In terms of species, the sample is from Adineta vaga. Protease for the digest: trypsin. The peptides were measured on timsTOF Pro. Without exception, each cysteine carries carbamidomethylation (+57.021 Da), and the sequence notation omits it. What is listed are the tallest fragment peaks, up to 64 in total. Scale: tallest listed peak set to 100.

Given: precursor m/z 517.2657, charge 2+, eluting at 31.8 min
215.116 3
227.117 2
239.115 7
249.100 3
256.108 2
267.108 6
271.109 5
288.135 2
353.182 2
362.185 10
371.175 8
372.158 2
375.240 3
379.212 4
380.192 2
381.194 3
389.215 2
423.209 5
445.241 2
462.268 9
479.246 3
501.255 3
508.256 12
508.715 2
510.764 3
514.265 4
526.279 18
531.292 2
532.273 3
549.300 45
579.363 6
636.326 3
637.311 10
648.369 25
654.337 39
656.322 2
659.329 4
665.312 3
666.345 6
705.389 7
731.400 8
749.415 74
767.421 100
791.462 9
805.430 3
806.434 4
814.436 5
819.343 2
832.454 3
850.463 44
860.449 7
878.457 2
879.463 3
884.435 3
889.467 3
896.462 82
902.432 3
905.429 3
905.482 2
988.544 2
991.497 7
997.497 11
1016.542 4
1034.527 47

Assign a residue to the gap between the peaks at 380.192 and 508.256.
It works out to 128.064, which fits glutamine (Q) (residue mass 128.059).

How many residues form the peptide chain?
The peptide is 8 residues long.

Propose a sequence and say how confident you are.
1) HEIQFFGR, near certain

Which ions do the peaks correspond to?
215.116 is y2-NH3, 239.115 is a2, 249.100 is b2-H2O, 267.108 is b2, 362.185 is b3-H2O, 379.212 is y3, 380.192 is b3, 508.256 is b4, 526.279 is y4, 637.311 is b5-H2O, 654.337 is y5, 767.421 is y6, 878.457 is y7-H2O, 879.463 is y7-H2O iso1, 896.462 is y7

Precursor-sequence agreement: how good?
We calculate m/z 517.2643, so the error is +2.6 ppm.

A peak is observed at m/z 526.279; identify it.
It is y4 at m/z 526.279: the last 4 residues (FFGR), charge 1+.